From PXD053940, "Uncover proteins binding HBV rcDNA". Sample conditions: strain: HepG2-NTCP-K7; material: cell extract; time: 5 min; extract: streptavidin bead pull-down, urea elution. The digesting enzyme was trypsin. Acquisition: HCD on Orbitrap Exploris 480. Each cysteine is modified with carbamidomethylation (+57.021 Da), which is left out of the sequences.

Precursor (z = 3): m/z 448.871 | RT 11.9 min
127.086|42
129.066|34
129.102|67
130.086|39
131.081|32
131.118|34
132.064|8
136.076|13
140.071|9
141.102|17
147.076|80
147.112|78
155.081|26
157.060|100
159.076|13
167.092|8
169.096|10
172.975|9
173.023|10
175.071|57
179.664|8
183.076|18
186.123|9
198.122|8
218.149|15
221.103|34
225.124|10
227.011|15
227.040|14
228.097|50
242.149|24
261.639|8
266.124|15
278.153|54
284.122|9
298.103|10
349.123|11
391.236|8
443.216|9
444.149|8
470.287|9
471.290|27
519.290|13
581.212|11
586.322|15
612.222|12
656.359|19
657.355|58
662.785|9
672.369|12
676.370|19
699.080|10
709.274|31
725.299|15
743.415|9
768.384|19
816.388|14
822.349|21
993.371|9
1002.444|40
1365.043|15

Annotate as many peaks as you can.
147.112 y1, 278.153 y2, 391.236 y3, 519.290 y4, 656.359 y5, 816.388 y6, 1002.444 y8, 175.071 b2, 129.102 y1-H2O, 130.086 y1-NH3, 157.060 b2-H2O, 228.097 b3-H2O, 147.076 a2, 284.122 internal PGE, 581.212 internal PGECH, 709.274 internal PGECHQ

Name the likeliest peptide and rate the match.
SSAPGECHQIMK, 99%

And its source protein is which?
Microtubule-actin cross-linking factor 1, isoforms 1/2/3/4/5 (MACF1, Q9UPN3), residues 980 to 991.

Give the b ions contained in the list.
b2.